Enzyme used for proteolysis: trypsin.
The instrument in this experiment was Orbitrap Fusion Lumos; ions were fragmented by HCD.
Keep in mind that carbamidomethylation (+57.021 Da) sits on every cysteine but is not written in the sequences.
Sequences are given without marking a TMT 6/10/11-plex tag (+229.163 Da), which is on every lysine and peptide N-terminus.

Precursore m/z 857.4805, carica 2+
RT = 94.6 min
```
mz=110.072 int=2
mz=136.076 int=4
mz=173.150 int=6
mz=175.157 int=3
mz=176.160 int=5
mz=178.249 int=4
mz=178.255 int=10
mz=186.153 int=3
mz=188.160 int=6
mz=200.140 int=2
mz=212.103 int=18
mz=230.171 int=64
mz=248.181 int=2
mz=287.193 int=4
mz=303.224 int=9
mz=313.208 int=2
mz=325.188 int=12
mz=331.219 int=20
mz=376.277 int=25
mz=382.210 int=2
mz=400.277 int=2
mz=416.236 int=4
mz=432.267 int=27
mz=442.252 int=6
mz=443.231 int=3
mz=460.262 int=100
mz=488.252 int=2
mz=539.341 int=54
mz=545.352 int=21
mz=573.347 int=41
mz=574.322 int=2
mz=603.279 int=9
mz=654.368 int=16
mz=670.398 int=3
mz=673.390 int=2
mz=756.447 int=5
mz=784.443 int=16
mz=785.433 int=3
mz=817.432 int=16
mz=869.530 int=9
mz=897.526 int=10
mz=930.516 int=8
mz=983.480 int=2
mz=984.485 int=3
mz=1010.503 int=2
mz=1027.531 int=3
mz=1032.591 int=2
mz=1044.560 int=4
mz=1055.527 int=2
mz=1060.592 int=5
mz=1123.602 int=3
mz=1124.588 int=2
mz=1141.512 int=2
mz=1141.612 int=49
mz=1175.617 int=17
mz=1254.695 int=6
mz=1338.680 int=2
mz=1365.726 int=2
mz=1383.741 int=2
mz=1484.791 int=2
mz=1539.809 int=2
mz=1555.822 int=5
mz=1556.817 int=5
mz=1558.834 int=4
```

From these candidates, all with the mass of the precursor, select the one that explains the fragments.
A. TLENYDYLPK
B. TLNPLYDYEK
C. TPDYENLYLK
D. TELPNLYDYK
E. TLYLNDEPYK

D; TELPNLYDYK. Matching the b and y ions to the spectrum gives 6 for A, 4 for B, 4 for C, 18 for D and 6 for E.

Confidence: 99%
Ion assignments:
- y(1), 376.277
- y(2), 539.341
- y(3), 654.368
- y(4), 817.432
- y(5), 930.516
- y(6), 1044.560
- y(7), 1141.612
- y(8), 1254.695
- y(9), 1383.741
- b(1), 331.219
- b(2), 460.262
- b(3), 573.347
- b(4), 670.398
- b(5), 784.443
- b(6), 897.526
- b(7), 1060.592
- b(8), 1175.617
- b(9), 1338.680
- y(6)-NH3, 1027.531
- y(7)-H2O, 1123.602
- y(7)-NH3, 1124.588
- y(9)-H2O, 1365.726
- b(2)-H2O, 442.252
- a(1), 303.224
- a(2), 432.267
- a(3), 545.352
- a(5), 756.447
- a(6), 869.530
- a(7), 1032.591
- int(PN), 212.103
- int(LPN), 325.188
- int(PNLY), 488.252
- int(PNLYD), 603.279
- immonium Y, 136.076
- cleaved tag, 230.171